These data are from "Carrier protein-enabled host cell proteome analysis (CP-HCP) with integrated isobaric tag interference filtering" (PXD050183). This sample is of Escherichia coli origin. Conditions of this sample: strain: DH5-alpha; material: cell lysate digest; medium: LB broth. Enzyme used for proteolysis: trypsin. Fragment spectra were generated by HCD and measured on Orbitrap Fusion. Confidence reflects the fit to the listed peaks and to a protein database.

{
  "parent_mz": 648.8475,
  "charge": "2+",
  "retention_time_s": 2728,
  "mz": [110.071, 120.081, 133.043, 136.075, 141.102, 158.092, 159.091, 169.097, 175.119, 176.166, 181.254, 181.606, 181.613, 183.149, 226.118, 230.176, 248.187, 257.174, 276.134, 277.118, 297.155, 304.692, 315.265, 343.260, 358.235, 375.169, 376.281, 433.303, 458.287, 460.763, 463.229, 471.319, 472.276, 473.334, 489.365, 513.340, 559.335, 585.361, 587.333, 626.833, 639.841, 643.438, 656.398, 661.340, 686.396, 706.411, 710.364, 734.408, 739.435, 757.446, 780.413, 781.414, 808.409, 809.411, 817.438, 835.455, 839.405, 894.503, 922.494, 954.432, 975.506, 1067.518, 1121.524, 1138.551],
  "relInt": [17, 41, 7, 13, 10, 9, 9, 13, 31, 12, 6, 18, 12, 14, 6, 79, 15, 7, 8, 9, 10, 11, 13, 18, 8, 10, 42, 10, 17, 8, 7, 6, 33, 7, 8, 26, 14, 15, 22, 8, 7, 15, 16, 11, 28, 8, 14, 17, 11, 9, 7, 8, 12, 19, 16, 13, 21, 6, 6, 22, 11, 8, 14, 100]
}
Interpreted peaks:
mz,ion
175.12,y_1
710.36,y_6
839.41,y_7
954.43,y_8
343.26,b_1
458.29,b_2
587.33,b_3
686.40,b_4
817.44,b_5
975.51,b_7
158.09,y_1-NH3
463.23,y_4-NH3
315.27,a_1
559.34,a_3
639.84,precursor-H2O^2
120.08,imm. F
Peptide candidates:
1. [TMT6plex]-IDEVMTGFR (near certain, 99%)
Monoisotopic mass: 1295.6747 Da
Precursor error: +4.5 ppm
Matched intensity: 28%
Bonds covered: 7 of 8
Protein: Glutamate-1-semialdehyde 2,1-aminomutase (hemL, Q8X4V5)
Protein positions: 236-244
Precursor neutral mass: 1295.680 Da
Specificity: one end was not made by the enzyme